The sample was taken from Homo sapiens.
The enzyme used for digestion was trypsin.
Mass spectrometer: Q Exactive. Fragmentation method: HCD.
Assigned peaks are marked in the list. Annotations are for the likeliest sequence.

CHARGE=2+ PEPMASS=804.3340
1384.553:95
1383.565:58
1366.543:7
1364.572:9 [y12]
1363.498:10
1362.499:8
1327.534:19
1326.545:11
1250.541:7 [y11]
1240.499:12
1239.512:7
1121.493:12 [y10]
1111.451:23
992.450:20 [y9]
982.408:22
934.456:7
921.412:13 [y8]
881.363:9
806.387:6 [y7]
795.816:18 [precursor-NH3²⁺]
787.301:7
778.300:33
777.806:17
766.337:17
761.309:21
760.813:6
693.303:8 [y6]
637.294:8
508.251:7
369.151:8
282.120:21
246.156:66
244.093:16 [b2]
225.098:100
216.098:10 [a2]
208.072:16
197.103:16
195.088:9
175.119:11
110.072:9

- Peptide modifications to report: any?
  No modification to report.

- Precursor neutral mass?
  The neutral mass is 1606.653 Da, from (m/z − 1.00728) × 2.

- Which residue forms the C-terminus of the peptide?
  Lysine (K).

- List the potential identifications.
  1) NENEEADLDEQSSK (very strong, 99%)

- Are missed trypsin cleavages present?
  None present.

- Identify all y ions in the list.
  y6, y7, y8, y9, y10, y11 and y12.

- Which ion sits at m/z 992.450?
  m/z 992.450 is labelled y9, which refers to the last 9 residues (ADLDEQSSK), charge 1+.

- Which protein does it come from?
  Protein phosphatase 1 regulatory subunit 12B (PPP1R12B, O60237), residues 778 to 791.